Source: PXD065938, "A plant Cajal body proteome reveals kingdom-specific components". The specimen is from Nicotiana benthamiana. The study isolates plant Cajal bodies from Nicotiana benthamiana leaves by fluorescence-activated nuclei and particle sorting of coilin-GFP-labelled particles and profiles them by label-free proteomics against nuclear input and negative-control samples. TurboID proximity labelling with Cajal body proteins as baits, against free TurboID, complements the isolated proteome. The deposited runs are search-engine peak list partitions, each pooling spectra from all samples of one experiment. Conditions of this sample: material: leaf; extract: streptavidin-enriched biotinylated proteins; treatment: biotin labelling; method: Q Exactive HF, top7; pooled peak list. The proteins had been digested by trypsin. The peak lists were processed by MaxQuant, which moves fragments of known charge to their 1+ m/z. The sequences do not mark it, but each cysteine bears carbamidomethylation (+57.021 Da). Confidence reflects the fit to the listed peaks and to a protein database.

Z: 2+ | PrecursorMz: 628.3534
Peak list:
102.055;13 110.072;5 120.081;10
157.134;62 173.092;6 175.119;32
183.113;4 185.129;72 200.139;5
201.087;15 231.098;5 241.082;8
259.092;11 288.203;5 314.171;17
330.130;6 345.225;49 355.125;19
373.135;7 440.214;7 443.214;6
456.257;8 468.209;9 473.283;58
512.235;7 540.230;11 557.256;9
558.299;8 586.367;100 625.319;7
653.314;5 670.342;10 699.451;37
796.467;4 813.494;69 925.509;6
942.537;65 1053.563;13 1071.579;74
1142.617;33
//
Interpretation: LAEENLLQGIR (prob. 0.99)
Monoisotopic mass: 1254.6932 Da; Precursor error: -0.8 ppm; Intensity explained: 93%; Backbone bonds with an ion: 10 of 10; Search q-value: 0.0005
Fragment annotation: 102.055: imm. E | 157.134: a2 | 173.092: int AE-CO | 175.119: y1 | 185.129: b2 | 201.087: int AE | 231.098: int EE-CO | 241.082: int EE-H2O | 259.092: int EE | 288.203: y2 | 314.171: b3 | 330.130: int AEE | 345.225: y3 | 355.125: int EEN-H2O | 373.135: int EEN | 443.214: b4 | 456.257: y4-NH3 | 473.283: y4 | 540.230: b5-NH3 | 557.256: b5 | 586.367: y5 | 653.314: b6-NH3 | 670.342: b6 | 699.451: y6 | 796.467: y7-NH3 | 813.494: y7 | 925.509: y8-NH3 | 942.537: y8 | 1053.563: y9-H2O | 1071.579: y9 | 1142.617: y10